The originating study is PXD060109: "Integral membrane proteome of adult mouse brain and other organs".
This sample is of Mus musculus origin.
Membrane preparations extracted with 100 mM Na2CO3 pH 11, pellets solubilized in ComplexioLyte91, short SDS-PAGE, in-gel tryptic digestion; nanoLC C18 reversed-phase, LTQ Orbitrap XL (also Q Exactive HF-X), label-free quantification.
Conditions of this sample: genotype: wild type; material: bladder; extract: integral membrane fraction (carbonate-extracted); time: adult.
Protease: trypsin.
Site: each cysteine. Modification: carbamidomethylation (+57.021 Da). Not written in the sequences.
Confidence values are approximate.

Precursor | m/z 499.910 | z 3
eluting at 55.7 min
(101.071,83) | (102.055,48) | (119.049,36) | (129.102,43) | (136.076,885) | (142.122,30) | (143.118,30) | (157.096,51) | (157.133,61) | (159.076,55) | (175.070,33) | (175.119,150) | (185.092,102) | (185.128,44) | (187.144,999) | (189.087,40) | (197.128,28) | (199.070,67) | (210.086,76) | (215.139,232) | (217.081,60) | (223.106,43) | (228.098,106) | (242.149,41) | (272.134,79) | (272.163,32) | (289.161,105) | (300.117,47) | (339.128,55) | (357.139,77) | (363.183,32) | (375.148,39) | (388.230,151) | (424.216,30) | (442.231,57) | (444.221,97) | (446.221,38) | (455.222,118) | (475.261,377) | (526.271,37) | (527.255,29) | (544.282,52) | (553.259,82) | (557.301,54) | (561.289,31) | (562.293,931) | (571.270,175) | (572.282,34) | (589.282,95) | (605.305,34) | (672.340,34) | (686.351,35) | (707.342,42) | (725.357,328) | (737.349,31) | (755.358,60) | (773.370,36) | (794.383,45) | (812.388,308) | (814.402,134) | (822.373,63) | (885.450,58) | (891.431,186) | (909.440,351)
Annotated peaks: y1 175.119, y2 289.161, y3 388.230, y4 475.261, y5 562.293, y6 725.357, y6++ 363.183, y7 812.388, y8 909.440, y8++ 455.222, b2 215.139, b3 272.163, b6 589.282, b8 773.370, y2-NH3 272.134, y5-H2O 544.282, y6-H2O 707.342, y7-H2O 794.383, y8-H2O 891.431, y8-H2O++ 446.221, b2-H2O 197.128, b5-H2O 442.231, b6-H2O 571.270, b8-H2O 755.358, a2 187.144, a6 561.289, int(PS-CO) 157.096, int(GT) 159.076, int(SS) 175.070, int(PS) 185.092, int(TS) 189.087, int(SE-H2O) 199.070, int(SE) 217.081, int(GTSE) 375.148, E immonium 102.055, Y immonium 136.076
Proposed peptide: TLGTSEPSYSSVNR
ID confidence: 0.99
Modified residues: none; Molecular formula: C62H100N18O25; Monoisotopic mass: 1496.7107 Da; Matched intensity: 81%; Bonds covered: 10 of 13; From protein: Uroplakin-3a (Upk3a, Q9JKX8); Organism: Mus musculus; Residues the ladder does not order: T1-L2, T4-E6
Apparently also in the isolation window: LAGAELPGDR, charge 2, m/z 499.77; its peaks: b2 185.128, b3 242.149, y4 444.221, y5 557.301, y8 814.402